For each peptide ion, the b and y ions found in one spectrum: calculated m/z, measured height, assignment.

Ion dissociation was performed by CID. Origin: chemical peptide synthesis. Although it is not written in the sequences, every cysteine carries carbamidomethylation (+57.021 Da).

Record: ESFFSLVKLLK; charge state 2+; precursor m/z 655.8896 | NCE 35
260.197 : 187 [y2]
364.150 : 125 [b3]
373.281 : 250 [y3]
474.318 : 125 [y8++]
501.376 : 312 [y4]
511.219 : 62 [b4]
547.852 : 749 [y9++]
582.837 : 187 [b10++]
591.368 : 624 [y10++]
600.444 : 437 [y5]
711.335 : 62 [b6]
713.528 : 312 [y6]
800.560 : 999 [y7]
810.403 : 125 [b7]
938.498 : 62 [b8]
947.629 : 562 [y8]
1051.582 : 312 [b9]
1094.697 : 125 [y9]
1164.666 : 437 [b10]

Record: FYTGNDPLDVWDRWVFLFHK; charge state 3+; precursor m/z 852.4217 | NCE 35
284.172 : 20 [y2]
311.139 : 40 [b2]
412.187 : 20 [b3]
431.240 : 10 [y3]
566.824 : 20 [y8++]
624.338 : 10 [y9++]
691.393 : 30 [y5]
698.278 : 30 [b6]
717.378 : 40 [y10++]
766.912 : 110 [y11++]
790.461 : 20 [y6]
824.425 : 30 [y12++]
929.494 : 390 [y14++]
932.936 : 10 [b15++]
987.007 : 110 [y15++]
1006.471 : 20 [b16++]
1023.442 : 10 [b9]
1044.029 : 90 [y16++]
1072.539 : 320 [y17++]
1123.063 : 999 [y18++]
1204.595 : 40 [y19++]

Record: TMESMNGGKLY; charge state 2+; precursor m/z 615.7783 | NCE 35
182.081 : 69 [y1]
233.095 : 55 [b2]
295.165 : 194 [y2]
362.138 : 55 [b3]
423.260 : 83 [y3]
435.213 : 28 [y8++]
449.170 : 28 [b4]
468.699 : 361 [b9++]
480.282 : 42 [y4]
499.734 : 28 [y9++]
525.241 : 999 [b10++]
537.303 : 97 [y5]
565.254 : 28 [y10++]
580.211 : 69 [b5]
651.346 : 111 [y6]
694.253 : 69 [b6]
751.275 : 14 [b7]
782.387 : 55 [y7]
869.419 : 125 [y8]
936.391 : 208 [b9]
998.461 : 222 [y9]
1049.475 : 291 [b10]

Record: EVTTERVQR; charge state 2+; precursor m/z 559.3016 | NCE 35
175.119 : 160 [y1]
229.118 : 40 [b2]
279.677 : 220 [y4++]
303.178 : 110 [y2]
330.166 : 20 [b3]
344.198 : 20 [y5++]
394.722 : 90 [y6++]
402.246 : 170 [y3]
408.217 : 40 [b7++]
431.214 : 20 [b4]
445.246 : 160 [y7++]
472.246 : 20 [b8++]
494.780 : 999 [y8++]
716.357 : 50 [b6]
788.437 : 40 [y6]
815.426 : 70 [b7]
889.485 : 30 [y7]
943.484 : 280 [b8]